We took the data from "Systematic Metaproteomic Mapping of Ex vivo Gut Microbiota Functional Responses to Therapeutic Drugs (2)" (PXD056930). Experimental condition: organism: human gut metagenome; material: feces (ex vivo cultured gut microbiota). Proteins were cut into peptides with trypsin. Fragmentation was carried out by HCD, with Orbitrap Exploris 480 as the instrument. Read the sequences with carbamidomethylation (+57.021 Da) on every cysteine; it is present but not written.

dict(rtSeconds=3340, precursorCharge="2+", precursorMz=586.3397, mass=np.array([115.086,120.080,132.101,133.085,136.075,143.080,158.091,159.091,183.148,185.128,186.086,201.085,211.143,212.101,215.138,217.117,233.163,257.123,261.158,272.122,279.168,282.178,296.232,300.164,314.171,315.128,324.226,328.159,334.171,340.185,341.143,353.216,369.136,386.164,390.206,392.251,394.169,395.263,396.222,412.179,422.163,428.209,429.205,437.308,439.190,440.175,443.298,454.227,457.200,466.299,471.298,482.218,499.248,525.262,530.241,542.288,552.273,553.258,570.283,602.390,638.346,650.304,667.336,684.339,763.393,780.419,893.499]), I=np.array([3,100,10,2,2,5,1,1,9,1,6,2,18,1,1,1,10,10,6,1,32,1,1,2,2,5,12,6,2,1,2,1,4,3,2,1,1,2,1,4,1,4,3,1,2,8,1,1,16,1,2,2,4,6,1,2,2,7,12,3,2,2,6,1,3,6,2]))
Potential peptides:
  AANAEIPIIFL, probability 99%
PTMs: none
Calculated monoisotopic mass: 1170.6649 Da
Matched intensity: 83%
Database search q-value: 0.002
Fragment matches: y1 = 132.101; y2 = 279.168; y3 = 392.251; y5 = 602.390; b2 = 143.080; b3 = 257.123; b4 = 328.159; b5 = 457.200; b6 = 570.283; b7 = 667.336; b8 = 780.419; b9 = 893.499; y2-H2O = 261.158; b5-H2O = 439.190; b5-NH3 = 440.175; b6-H2O = 552.273; b6-NH3 = 553.258; b7-NH3 = 650.304; b8-NH3 = 763.393; a2 = 115.086; a4 = 300.164; a5 = 429.205; a6 = 542.288; AN-CO internal = 158.091; IP-CO internal = 183.148; AN internal = 186.086; AE internal = 201.085; IP internal = 211.143; AEI internal = 314.171; NAE internal = 315.128; IPI internal = 324.226; EIP internal = 340.185; ANAE internal = 386.164; NAEI internal = 428.209; IPII internal = 437.308; imm. F = 120.080